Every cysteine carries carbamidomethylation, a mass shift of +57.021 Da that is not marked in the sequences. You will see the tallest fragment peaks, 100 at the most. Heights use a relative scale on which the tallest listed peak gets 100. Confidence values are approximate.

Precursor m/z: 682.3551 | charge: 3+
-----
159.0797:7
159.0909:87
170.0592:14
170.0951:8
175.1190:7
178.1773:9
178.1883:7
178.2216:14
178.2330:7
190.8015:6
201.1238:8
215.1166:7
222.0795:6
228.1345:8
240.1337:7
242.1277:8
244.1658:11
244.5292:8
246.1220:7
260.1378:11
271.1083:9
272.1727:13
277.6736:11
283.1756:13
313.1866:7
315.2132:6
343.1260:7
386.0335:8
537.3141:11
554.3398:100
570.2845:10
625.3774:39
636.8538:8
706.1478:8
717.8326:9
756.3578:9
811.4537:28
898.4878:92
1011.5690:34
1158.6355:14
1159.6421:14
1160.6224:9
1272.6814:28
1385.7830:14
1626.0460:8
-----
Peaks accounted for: {"y1 +R": 175.12, "y2 +P": 272.17, "y5 +PGK": 554.34, "y5++": 277.67, "y6 +A": 625.38, "y6++": 313.19, "y7 +W": 811.45, "y8 +S": 898.49, "y9 +I": 1011.57, "y10 +F": 1158.64, "y11 +N": 1272.68, "y11++": 636.85, "y12 +I": 1385.78, "y5-NH3": 537.31, "a2": 260.14, "SI internal": 201.12, "IN internal": 228.13, "PGK internal": 283.18, "Imm-W": 159.09, "y10 13C": 1159.64}
Proposed peptides:
  WTDGSIINFISWAPGKPR (0.99)
Modified residues: none | Formula: C96H141N25O25 | Calculated mass: 2044.0530 Da | Precursor mass error: -4.7 ppm | Share of listed intensity explained: 72% | Cleavages seen: 10 of 17 | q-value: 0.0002 | Precursor neutral mass: 2044.043 Da | Order not shown by the fragments: W1-I6, P14-K16

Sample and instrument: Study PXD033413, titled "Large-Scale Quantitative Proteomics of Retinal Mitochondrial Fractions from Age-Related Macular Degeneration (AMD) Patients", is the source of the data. The analysed material came from Homo sapiens. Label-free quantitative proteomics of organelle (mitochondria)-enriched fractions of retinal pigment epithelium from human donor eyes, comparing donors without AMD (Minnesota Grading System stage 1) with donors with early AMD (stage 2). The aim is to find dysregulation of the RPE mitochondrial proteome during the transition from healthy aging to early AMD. The sample: material: retinal pigment epithelium, organelle-enriched fraction; clinical group: early AMD (Minnesota Grading System stage 2). Protease used: trypsin. Instrument used: Orbitrap Fusion Lumos.